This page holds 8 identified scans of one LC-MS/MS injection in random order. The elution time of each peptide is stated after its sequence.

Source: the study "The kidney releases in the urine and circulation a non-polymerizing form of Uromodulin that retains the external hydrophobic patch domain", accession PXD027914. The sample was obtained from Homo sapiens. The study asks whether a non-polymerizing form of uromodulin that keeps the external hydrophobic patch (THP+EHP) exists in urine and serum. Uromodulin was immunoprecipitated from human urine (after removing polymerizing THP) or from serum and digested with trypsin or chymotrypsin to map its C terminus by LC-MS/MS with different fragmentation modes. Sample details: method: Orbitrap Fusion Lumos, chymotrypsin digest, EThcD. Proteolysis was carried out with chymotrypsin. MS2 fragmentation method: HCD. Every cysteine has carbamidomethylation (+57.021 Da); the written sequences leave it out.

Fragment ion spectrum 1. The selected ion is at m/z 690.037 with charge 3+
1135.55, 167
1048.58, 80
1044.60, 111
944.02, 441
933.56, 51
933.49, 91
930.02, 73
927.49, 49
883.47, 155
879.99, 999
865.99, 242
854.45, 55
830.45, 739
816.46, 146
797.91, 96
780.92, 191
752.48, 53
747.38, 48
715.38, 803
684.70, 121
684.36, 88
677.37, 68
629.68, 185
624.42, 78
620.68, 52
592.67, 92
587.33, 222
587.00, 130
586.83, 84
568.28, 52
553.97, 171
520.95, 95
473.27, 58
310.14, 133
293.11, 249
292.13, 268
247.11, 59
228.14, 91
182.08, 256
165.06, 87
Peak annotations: 182.08 (y1 +Y) | 310.14 (y2 +Q) | 933.56 (y8) | 1048.58 (y9 +D) | 677.37 (y12²⁺ +PAH) | 927.49 (y17²⁺) | 715.38 (b7) | 883.47 (b9 +PA) | 1135.55 (b11 +HD) | 568.28 (b11²⁺) | 780.92 (b15²⁺) | 830.45 (b16²⁺ +V) | 879.99 (b17²⁺ +V) | 944.02 (b18²⁺ +Q) | 292.13 (y2-H2O) | 293.11 (y2-NH3) | 854.45 (y15-H2O²⁺) | 684.36 (p-NH3³⁺) | 228.14 (internal VQ) | 684.70 (p-NH3³⁺ isotope)
Best candidate: LTAGRTDPAHDVRVAVVQY 99%
tR = 53.0 min

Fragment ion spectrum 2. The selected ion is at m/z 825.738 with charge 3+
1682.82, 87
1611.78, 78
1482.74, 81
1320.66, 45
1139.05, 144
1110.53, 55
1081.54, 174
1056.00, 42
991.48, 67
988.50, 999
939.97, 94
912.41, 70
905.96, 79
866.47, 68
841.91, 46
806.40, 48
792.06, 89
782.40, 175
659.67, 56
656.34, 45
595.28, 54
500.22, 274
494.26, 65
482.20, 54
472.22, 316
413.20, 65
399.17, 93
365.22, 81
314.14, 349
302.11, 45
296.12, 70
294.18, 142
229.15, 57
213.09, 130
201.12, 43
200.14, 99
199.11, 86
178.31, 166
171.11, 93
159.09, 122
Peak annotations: 294.18 (y2 +KF) | 365.22 (y3 +A) | 494.26 (y4 +E) | 1110.53 (y9) | 1320.66 (y11 +PL) | 782.40 (y13²⁺ +SR) | 939.97 (y16²⁺ +SLD) | 988.50 (y17²⁺ +P) | 1081.54 (y18²⁺ +W) | 1139.05 (y19²⁺ +D) | 792.06 (y20³⁺ +P) | 199.11 (b2 +TP) | 314.14 (b3 +D) | 500.22 (b4 +W) | 912.41 (b8) | 991.48 (b17²⁺) | 1056.00 (b18²⁺ +E) | 296.12 (b3-H2O) | 482.20 (b4-H2O) | 171.11 (a2) | 472.22 (a4) | 200.14 (internal AK) | 201.12 (internal SL) | 213.09 (internal PD) | 302.11 (internal DW) | 399.17 (internal PDW) | 413.20 (internal PSLD) | 656.34 (internal PSLDSR) | 159.09 (Imm-W)
Best candidate: TPDWPSLDSRPLPAWFDEAKF 99%
tR = 149.5 min

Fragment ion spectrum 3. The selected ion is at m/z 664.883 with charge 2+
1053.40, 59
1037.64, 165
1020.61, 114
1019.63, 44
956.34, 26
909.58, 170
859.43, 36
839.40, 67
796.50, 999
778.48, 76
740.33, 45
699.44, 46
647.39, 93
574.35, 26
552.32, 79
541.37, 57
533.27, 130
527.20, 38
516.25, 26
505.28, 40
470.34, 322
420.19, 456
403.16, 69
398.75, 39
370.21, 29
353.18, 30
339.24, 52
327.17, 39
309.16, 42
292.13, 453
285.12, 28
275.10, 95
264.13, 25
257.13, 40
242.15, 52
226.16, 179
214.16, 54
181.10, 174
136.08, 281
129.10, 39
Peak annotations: 470.34 (y4) | 541.37 (y5 +A) | 699.44 (y7 +GT) | 796.50 (y8 +P) | 398.75 (y8²⁺) | 909.58 (y9 +L) | 1037.64 (y10 +Q) | 292.13 (b2 +YQ) | 420.19 (b3 +Q) | 533.27 (b4 +L) | 859.43 (b8) | 778.48 (y8-H2O) | 1019.63 (y10-H2O) | 1020.61 (y10-NH3) | 574.35 (y11-H2O²⁺) | 275.10 (b2-NH3) | 403.16 (b3-NH3) | 516.25 (b4-NH3) | 264.13 (a2) | 505.28 (a4) | 214.16 (internal QL-CO) | 226.16 (internal PK) | 242.15 (internal QL) | 257.13 (internal QQ) | 327.17 (internal PGTA) | 339.24 (internal PKL) | 370.21 (internal QQL) | 552.32 (internal PGTAPK) | 136.08 (Imm-Y)
Best candidate: YQQLPGTAPKLL 99%
tR = 70.5 min

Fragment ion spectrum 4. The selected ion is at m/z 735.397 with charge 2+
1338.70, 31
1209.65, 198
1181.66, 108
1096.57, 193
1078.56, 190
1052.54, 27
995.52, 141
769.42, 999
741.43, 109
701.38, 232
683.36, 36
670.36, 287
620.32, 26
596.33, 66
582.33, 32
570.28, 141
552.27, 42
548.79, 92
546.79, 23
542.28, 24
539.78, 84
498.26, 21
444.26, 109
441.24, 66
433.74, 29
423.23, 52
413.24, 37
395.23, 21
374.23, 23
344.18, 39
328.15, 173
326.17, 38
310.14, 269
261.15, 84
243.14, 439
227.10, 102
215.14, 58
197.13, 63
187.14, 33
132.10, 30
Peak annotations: 132.10 (y1 +L) | 261.15 (y2 +E) | 374.23 (y3 +I) | 701.38 (y6 +PET) | 444.26 (b4) | 670.36 (b6 +PE) | 769.42 (b7 +V) | 433.74 (b8²⁺ +P) | 995.52 (b9 +E) | 498.26 (b9²⁺) | 1096.57 (b10 +T) | 548.79 (b10²⁺) | 1209.65 (b11 +I) | 1338.70 (b12 +E) | 243.14 (y2-H2O) | 683.36 (y6-H2O) | 1078.56 (b10-H2O) | 539.78 (b10-H2O²⁺) | 596.33 (b11-H2O²⁺) | 741.43 (a7) | 1181.66 (a11) | 187.14 (internal TI-CO) | 197.13 (internal VP) | 215.14 (internal TI) | 227.10 (internal PE) | 310.14 (internal PET-H2O) | 326.17 (internal PEV) | 328.15 (internal PET) | 344.18 (internal ETI) | 423.23 (internal PEVP) | 441.24 (internal PETI) | 552.27 (internal PEVPE) | 570.28 (internal PETIE)
Best candidate: SRSLPEVPETIEL 99%
tR = 97.9 min

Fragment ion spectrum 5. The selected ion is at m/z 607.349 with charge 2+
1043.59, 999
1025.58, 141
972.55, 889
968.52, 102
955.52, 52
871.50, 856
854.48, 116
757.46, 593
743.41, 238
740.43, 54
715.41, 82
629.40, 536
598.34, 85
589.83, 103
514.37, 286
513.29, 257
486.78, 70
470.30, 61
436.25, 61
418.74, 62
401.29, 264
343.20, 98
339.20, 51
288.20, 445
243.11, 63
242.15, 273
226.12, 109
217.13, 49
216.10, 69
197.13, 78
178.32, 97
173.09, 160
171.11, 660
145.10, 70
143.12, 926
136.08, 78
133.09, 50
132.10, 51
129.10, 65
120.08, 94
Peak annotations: 132.10 (y1 +L) | 288.20 (y2 +R) | 401.29 (y3 +I) | 514.37 (y4 +L) | 629.40 (y5 +D) | 757.46 (y6 +Q) | 871.50 (y7 +N) | 436.25 (y7²⁺) | 972.55 (y8 +T) | 486.78 (y8²⁺) | 1043.59 (y9 +A) | 171.11 (b2 +GI) | 242.15 (b3 +A) | 343.20 (b4 +T) | 740.43 (y6-NH3) | 854.48 (y7-NH3) | 955.52 (y8-NH3) | 1025.58 (y9-H2O) | 513.29 (y9-H2O²⁺) | 143.12 (a2) | 598.34 (p-H2O²⁺) | 145.10 (internal AT-CO) | 173.09 (internal AT) | 216.10 (internal TN) | 243.11 (internal NQ)
Best candidate: GIATNQDLIRL 99%
tR = 77.4 min

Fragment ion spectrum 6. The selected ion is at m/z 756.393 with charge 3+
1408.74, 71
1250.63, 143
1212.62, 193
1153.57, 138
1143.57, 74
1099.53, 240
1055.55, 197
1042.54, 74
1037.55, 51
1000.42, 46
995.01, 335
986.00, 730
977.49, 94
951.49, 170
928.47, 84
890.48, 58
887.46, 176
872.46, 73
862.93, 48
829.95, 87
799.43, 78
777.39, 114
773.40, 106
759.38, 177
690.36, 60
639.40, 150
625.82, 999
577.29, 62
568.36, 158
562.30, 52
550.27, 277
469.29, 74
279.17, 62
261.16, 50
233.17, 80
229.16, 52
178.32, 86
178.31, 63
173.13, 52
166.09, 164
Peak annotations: 166.09 (y1 +F) | 279.17 (y2 +I) | 1055.55 (y9) | 469.29 (b4) | 568.36 (b5 +V) | 639.40 (b6 +A) | 799.43 (b7 +C) | 928.47 (b8 +E) | 1099.53 (b10 +NG) | 550.27 (b10²⁺) | 1212.62 (b11 +L) | 1408.74 (b13 +PV) | 773.40 (b14²⁺ +H) | 829.95 (b15²⁺ +L) | 887.46 (b16²⁺ +D) | 951.49 (b17²⁺ +Q) | 995.01 (b18²⁺ +S) | 261.16 (y2-H2O) | 1037.55 (y9-H2O) | 986.00 (b18-H2O²⁺) | 1042.54 (b19-H2O²⁺) | 562.30 (internal PVHLD) | 690.36 (internal PVHLDQ)
Best candidate: RNVVVACENGLPVHLDQSIF 99%
tR = 111.6 min

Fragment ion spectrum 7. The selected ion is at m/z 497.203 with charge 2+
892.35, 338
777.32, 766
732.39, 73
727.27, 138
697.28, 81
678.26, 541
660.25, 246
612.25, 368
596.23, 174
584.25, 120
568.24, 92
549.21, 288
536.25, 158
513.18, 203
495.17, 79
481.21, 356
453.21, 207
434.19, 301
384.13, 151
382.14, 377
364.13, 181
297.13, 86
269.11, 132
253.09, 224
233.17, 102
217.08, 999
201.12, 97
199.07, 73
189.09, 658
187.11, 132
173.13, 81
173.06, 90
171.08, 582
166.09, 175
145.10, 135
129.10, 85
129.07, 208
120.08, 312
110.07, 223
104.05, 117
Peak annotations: 166.09 (y1 +F) | 297.13 (y2 +M) | 434.19 (y3 +H) | 549.21 (y4 +D) | 678.26 (y5 +E) | 777.32 (y6 +V) | 892.35 (y7 +D) | 217.08 (b2 +TD) | 697.28 (b6) | 660.25 (y5-H2O) | 199.07 (b2-H2O) | 189.09 (a2) | 253.09 (internal DH) | 269.11 (internal HM) | 364.13 (internal EDH-H2O) | 382.14 (internal EDH) | 384.13 (internal DHM) | 481.21 (internal VEDH) | 513.18 (internal EDHM) | 104.05 (Imm-M) | 110.07 (Imm-H) | 120.08 (Imm-F)
Best candidate: TDVEDHMF 99%
tR = 42.5 min

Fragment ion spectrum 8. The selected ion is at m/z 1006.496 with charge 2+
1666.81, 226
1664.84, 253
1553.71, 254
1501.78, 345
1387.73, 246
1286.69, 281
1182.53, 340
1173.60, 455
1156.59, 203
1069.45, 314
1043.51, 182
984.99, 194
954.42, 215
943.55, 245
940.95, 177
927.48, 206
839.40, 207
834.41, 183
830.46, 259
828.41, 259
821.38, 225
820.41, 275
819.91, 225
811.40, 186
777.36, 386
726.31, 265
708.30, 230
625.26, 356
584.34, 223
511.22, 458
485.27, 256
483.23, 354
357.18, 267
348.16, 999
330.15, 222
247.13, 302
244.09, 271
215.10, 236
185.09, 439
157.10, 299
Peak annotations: 247.13 (y2 +DL) | 830.46 (y7) | 943.55 (y8 +L) | 1173.60 (y10 +DD) | 1286.69 (y11 +I) | 1387.73 (y12 +T) | 1501.78 (y13 +N) | 1664.84 (y14 +Y) | 185.09 (b2 +SP) | 348.16 (b3 +Y) | 511.22 (b4 +Y) | 625.26 (b5 +N) | 726.31 (b6 +T) | 839.40 (b7 +I) | 954.42 (b8 +D) | 1069.45 (b9 +D) | 1182.53 (b10 +L) | 1553.71 (b13 +KDQ) | 777.36 (b13²⁺) | 1666.81 (b14 +I) | 940.95 (b16²⁺ +VD) | 330.15 (b3-H2O) | 708.30 (b6-H2O) | 821.38 (b7-H2O) | 157.10 (a2) | 483.23 (a4) | 811.40 (a7) | 215.10 (internal VD) | 244.09 (internal DQ) | 357.18 (internal DQI) | 485.27 (internal LKDQ)
Best candidate: SPYYNTIDDLKDQIVDL 98%
tR = 137.7 min